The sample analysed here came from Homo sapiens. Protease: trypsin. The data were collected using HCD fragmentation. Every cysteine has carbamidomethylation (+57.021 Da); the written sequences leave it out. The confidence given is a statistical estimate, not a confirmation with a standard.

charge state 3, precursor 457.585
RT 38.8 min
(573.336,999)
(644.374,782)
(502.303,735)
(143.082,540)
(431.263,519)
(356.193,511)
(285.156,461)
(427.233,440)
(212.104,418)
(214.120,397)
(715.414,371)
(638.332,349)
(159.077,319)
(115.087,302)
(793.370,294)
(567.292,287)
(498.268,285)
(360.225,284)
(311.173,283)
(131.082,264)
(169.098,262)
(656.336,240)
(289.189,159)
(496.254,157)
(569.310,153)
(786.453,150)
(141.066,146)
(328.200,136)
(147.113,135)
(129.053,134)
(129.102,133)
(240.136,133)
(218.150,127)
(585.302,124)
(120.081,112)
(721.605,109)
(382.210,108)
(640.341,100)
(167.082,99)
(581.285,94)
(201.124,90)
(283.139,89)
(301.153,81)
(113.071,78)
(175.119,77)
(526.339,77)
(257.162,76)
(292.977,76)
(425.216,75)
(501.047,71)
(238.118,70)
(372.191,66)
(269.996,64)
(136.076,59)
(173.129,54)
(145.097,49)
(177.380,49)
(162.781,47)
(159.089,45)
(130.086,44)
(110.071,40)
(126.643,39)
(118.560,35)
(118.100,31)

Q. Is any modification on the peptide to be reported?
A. Yes. Modification list: carbamylation on the N-terminus.

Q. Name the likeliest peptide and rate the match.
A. {"(+43.01)-KQERAAAAAAAAAK": "fairly confident, 90%"}

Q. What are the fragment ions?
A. y7 573.336 | y8 644.374 | y6 502.303 | internal-AA 143.082 | y5 431.263 | internal-AAAA 285.156 | internal-AAA 214.120 | y9 715.414 | b5-H2O 638.332 | internal-AA-CO 115.087 | b4-H2O 567.292 | y4 360.225 | b5 656.336 | y3 289.189 | y10 786.453 | y1 147.113 | y1-H2O 129.102 | y2 218.150 | b4 585.302 | y2-NH3 201.124 | b2-NH3 283.139 | y3++ 145.097 | y1-NH3 130.086

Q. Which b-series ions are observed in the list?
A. b4 and b5.

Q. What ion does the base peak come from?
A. m/z: 573.336 | Ion: y7 | Description: the last 7 residues (AAAAAAK), charge 1+

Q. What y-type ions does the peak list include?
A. y1, y2, y3, y4, y5, y6, y7, y8, y9 and y10.

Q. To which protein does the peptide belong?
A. Paired mesoderm homeobox protein 2B (PHOX2B, Q99453), residues 155 to 168.